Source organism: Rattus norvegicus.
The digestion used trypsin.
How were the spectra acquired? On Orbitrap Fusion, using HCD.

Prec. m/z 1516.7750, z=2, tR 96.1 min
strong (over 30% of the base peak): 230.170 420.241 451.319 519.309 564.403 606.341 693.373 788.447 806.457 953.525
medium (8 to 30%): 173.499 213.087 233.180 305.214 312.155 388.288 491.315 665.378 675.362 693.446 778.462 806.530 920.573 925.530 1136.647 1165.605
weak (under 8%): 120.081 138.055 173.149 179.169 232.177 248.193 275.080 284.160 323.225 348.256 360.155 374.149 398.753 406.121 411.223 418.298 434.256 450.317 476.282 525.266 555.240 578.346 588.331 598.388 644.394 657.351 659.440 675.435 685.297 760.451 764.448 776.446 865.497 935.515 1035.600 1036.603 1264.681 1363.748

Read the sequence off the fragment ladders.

The precursor appears at m/z 1516.7750 with charge 2+; its neutral mass is 3031.535 Da.

y ladder from the C-terminus, baseline water + proton = 19.018:
y1 451.319: +432.301 = K(+304.21)
y2 564.403: +113.084 = L/I
y3 693.446: +129.043 = E
y4 806.530: +113.084 = L/I
y5 920.573: +114.043 = N
y6 1035.600: +115.027 = D
y7 1136.647: +101.047 = T
Last y ion to MH+: 1895.90 = unidentified residues

b ladder, read from the N-terminal end, beginning with a proton (1.007):
b1 420.241: +419.234 = D with the terminal +304.21
b2 519.309: +99.068 = V
b3 606.341: +87.032 = S
b4 693.373: +87.032 = S
b5 806.457: +113.084 = L/I
b6 953.525: +147.068 = F
b8 1165.605: +212.080 = possibly D + P (order not shown)
b9 1264.681: +99.076 = V
b10 1363.748: +99.067 = V

From b 1363.748, y 1136.647 and the neutral mass: 533.16 = unidentified residues

Putting the steps together: (tmtpro)-DVSSLF[212.080 Da]VV[533.16 Da]TDNLELK(tmtpro). This is not a full sequence. Any L could be I.

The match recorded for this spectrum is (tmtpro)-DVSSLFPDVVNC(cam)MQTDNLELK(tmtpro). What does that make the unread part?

PD weighs 212.080, for the gap of 212.080.
NC(cam)MQ weighs 533.173, for the gap of 533.16.
The whole peptide comes to 3031.549 Da, against 3031.535 measured.

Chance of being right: 0.99
Annotated peaks: 451.319 [y1 +K(tmtpro)], 564.403 [y2 +L], 693.446 [y3 +E], 806.530 [y4 +L], 920.573 [y5 +N], 1035.600 [y6 +D], 1136.647 [y7 +T], 420.241 [b1 +(tmtpro)-D], 519.309 [b2 +V], 606.341 [b3 +S], 693.373 [b4 +S], 806.457 [b5 +L], 953.525 [b6 +F], 1165.605 [b8 +PD], 1264.681 [b9 +V], 1363.748 [b10 +V], 675.435 [y3-H2O], 588.331 [b3-H2O], 675.362 [b4-H2O], 788.447 [b5-H2O], 935.515 [b6-H2O], 491.315 [a2], 578.346 [a3], 665.378 [a4], 778.462 [a5], 925.530 [a6], 213.087 [int. PD], 275.080 [int. NC(cam)], 312.155 [int. PDV], 360.155 [int. FPD], 374.149 [int. VNC(cam)], 406.121 [int. NC(cam)M], 411.223 [int. PDVV], 525.266 [int. PDVVN], 685.297 [int. PDVVNC(cam)], 120.081 [imm(F)], 305.214 [whole tag]